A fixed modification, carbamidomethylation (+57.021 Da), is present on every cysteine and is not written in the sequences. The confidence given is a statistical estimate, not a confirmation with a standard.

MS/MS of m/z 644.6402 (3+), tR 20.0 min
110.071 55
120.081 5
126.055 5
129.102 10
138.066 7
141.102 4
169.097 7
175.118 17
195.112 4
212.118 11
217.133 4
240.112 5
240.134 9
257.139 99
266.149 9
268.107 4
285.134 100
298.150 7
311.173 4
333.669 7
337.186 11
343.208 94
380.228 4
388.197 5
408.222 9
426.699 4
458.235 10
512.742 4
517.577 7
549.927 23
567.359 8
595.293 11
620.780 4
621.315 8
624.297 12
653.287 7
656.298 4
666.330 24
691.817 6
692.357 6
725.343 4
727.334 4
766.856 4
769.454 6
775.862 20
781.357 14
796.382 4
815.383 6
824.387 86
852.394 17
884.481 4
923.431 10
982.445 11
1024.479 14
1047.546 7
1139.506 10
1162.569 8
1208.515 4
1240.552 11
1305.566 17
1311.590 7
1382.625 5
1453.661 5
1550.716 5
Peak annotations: 175.118 = y_1 +R | 343.208 = y_3 +PA | 458.235 = y_4 +D | 595.293 = y_5 +H | 298.150 = y_5++ | 666.330 = y_6 +A | 333.669 = y_6++ | 781.357 = y_7 +D | 852.394 = y_8 +A | 426.699 = y_8++ | 923.431 = y_9 +A | 1024.479 = y_10 +T | 512.742 = y_10++ | 1139.506 = y_11 +D | 1240.552 = y_12 +T | 620.780 = y_12++ | 1311.590 = y_13 +A | 656.298 = y_13++ | 1382.625 = y_14 +A | 691.817 = y_14++ | 1453.661 = y_15 +A | 727.334 = y_15++ | 1550.716 = y_16 +P | 775.862 = y_16++ | 517.577 = y_16+++ | 824.387 = y_17++ +P | 549.927 = y_17+++ | 285.134 = b_2 +HF | 621.315 = b_6 | 766.856 = y_16-H2O++ | 815.383 = y_17-H2O++ | 388.197 = b_8-H2O++ | 257.139 = a_2 | 141.102 = internal-PA-CO | 169.097 = internal-PA | 195.112 = internal-PP | 240.134 = internal-PAA | 266.149 = internal-PPA | 311.173 = internal-PAAA | 337.186 = internal-PPAA | 408.222 = internal-PPAAA | 110.071 = immonium H | 120.081 = immonium F
Best hit: HFPPAAATDTAADAHDPAR - high
Mass error: +3.4 ppm
Matched intensity: 84%
Bond coverage: 16 of 18
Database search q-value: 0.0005
Protein match: Alpha-2-macroglobulin (A2M, Q7SIH1)
Taxon: Bos taurus
Precursor neutral mass: 1930.899 Da

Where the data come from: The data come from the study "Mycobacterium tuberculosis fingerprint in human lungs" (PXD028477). Species in the dataset: Homo sapiens and Mycobacterium tuberculosis H37Rv. The sample: material: exhaled breath condensate; extract: total protein, trypsin digest. Digested with trypsin. Run on Q Exactive HF-X.